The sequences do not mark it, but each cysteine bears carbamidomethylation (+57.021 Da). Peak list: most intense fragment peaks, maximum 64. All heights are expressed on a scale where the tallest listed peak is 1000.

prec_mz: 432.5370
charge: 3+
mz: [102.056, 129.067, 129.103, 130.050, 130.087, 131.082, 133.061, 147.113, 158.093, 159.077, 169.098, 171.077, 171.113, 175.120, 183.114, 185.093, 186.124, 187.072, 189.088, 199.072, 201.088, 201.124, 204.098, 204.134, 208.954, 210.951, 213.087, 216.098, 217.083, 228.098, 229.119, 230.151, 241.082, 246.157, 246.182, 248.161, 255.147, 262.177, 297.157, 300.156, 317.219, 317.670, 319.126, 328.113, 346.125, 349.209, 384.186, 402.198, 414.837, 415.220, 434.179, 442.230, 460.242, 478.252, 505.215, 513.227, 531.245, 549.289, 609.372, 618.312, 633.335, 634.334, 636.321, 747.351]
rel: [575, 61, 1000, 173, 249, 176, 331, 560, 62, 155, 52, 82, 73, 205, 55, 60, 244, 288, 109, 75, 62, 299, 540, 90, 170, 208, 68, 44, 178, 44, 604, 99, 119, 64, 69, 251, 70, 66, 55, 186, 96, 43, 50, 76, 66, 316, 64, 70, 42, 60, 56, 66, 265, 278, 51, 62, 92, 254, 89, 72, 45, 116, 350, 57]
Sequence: GKSEEESAETTK (0.99)
Mods: none
Elemental formula: C51H86N14O25
Precursor error: +0.2 ppm
Explained intensity: 48%
Cleavages seen: 9 of 11
Protein match: ATP-dependent RNA helicase DDX18 (DDX18, Q9NVP1)
Position in protein: 134-145
Protein's organism: Homo sapiens
Precursor neutral mass: 1294.589 Da
Order not fixed by the main ion series: G1-K2, S3-E4
Peak labels: 102.056 immonium E, 129.103 y(1)-H2O, 130.087 y(1)-NH3, 147.113 y(1), 169.098 b(2)-NH3, 186.124 b(2), 230.151 y(2)-H2O, 248.161 y(2), 255.147 b(3)-H2O, 328.113 internal-SEE-H2O, 346.125 internal-SEE, 349.209 y(3), 384.186 b(4)-H2O, 402.198 b(4), 460.242 y(4)-H2O, 478.252 y(4), 513.227 b(5)-H2O, 531.245 b(5), 549.289 y(5), 618.312 y(6)-H2O, 636.321 y(6), 747.351 y(7)-H2O

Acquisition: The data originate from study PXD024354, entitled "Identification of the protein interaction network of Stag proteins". Derived from Homo sapiens. The study maps chromatin-bound STAG1 (SA1) interaction partners in HCT116 cells with and without acute auxin-induced RAD21 (cohesin) degradation. SA1 immunoprecipitations from untreated, auxin-treated, control siRNA and SA1 siRNA cells, plus IgG mock pulldowns, were compared by label-free quantification in three biological replicates. Conditions of this sample: strain: HCT116 RAD21-mAID-mClover OsTIR1; material: chromatin-bound protein immunoprecipitate. Digestion enzyme: trypsin. The mass spectrometer was Q Exactive. Where isotope peaks gave a fragment's charge, it was converted to its singly charged m/z.